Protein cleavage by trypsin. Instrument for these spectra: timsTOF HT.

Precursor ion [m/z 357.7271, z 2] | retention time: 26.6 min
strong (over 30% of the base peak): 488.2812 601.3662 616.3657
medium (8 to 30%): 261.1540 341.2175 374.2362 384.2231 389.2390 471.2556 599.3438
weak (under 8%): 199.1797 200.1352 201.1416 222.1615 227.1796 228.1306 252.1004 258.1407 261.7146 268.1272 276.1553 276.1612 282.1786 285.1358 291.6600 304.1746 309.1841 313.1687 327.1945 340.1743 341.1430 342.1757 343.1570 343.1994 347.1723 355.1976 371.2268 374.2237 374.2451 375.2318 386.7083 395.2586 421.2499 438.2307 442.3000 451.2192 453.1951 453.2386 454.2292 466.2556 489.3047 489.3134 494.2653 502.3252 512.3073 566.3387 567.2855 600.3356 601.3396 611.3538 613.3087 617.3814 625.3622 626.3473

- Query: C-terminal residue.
  Lysine, K.

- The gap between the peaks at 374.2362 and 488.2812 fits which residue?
  Taking the difference yields 114.0450, in agreement with asparagine (N), residue mass 114.0429.

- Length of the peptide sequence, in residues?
  Length: 7 residues.

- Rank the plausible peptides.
  IINIGGK, probability 0.90

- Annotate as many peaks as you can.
  199.18 a2+
227.18 b2+
261.15 y3+
341.22 b3+
342.18 internal NIGG
374.24 y4+
471.26 y5-NH3+
488.28 y5+
601.37 y6+

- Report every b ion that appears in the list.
  b2 and b3.